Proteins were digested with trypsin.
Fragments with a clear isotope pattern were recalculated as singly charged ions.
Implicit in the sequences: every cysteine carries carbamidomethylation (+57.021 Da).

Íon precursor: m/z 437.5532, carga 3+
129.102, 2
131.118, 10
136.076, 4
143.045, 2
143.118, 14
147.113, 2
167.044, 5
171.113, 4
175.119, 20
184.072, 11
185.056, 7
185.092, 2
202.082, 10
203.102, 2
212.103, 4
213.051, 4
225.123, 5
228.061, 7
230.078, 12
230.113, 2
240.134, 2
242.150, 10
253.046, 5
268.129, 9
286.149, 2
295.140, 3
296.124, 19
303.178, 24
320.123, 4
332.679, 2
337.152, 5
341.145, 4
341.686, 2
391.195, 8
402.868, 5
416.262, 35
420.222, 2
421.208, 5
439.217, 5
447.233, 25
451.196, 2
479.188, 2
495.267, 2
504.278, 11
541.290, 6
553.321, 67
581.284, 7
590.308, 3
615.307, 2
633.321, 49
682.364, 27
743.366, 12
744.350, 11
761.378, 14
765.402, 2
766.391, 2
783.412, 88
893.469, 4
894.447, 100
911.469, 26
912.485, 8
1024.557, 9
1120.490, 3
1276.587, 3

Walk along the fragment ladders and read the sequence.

A precursor at m/z 437.5532 with charge 3+ means a neutral mass of 1309.638 Da.

We read the y series from the C-terminus, starting from water plus a proton (19.018):
y1 175.119: +156.101 = R
y2 303.178: +128.059 = Q
y3 416.262: +113.084 = L/I
y4 553.321: +137.059 = H
y5 682.364: +129.043 = E
y6 783.412: +101.048 = T
y7 911.469: +128.057 = Q
y8 1024.557: +113.088 = L/I
Remainder from the last y ion to MH+: 286.09 = a gap of unknown composition

These singly charged ions give only part of the sequence: [gap 286.09]LQTEHLQR. Each L may be isoleucine.

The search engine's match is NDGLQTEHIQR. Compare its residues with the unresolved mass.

286.09 Da is NDG, whose residues add up to 286.091.
Total: 1309.637 Da calculated, 1309.638 Da from the precursor.

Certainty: very high
Marked peaks: [(143.118, "internal-GL-CO"), (171.113, "internal-GL"), (175.119, "y1"), (202.082, "a2"), (212.103, "internal-QT-H2O"), (213.051, "b2-NH3"), (230.078, "b2"), (230.113, "internal-QT"), (242.150, "internal-LQ"), (286.149, "y2-NH3"), (303.178, "y2"), (332.679, "y5-H2O²⁺"), (341.686, "y5²⁺"), (416.262, "y3"), (447.233, "y7-H2O²⁺"), (541.290, "y9²⁺"), (553.321, "y4"), (682.364, "y5"), (765.402, "y6-H2O"), (766.391, "y6-NH3"), (783.412, "y6"), (894.447, "y7-NH3"), (911.469, "y7"), (1024.557, "y8")]